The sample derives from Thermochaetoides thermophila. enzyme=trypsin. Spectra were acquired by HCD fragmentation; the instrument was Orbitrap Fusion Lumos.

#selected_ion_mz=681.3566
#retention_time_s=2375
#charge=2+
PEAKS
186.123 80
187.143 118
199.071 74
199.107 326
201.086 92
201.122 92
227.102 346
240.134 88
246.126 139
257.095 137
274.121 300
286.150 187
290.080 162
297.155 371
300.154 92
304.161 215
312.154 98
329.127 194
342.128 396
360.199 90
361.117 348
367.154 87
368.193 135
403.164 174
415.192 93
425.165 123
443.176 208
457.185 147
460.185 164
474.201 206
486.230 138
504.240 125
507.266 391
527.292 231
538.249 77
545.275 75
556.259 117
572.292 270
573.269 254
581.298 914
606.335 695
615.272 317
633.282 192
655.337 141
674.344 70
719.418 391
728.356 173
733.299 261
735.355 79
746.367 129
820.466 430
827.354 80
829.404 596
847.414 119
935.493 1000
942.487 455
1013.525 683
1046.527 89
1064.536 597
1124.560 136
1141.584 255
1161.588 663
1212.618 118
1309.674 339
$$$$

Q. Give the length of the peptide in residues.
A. Its length is 12 residues.

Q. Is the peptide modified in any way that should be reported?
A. No reportable modification.

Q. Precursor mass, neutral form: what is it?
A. Using (m/z − 1.00728) × 2, the mass is 1360.699 Da.

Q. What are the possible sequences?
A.
- SLPEDTIVFNAR (prob. 99%)

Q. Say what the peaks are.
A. 360.20 [y3]; 507.27 [y4]; 606.34 [y5]; 719.42 [y6]; 820.47 [y7]; 935.49 [y8]; 1064.54 [y9]; 1161.59 [y10]; 581.30 [y10 2+]; 201.12 [b2]; 1046.53 [y9-H2O]; 572.29 [y10-H2O 2+]; 342.13 [int PED]; 443.18 [int PEDT]; 556.26 [int PEDTI]

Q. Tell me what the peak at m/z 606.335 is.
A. It is y5 at m/z 606.335: the last 5 residues (VFNAR), charge 1+.

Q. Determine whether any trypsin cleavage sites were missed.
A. Zero missed sites.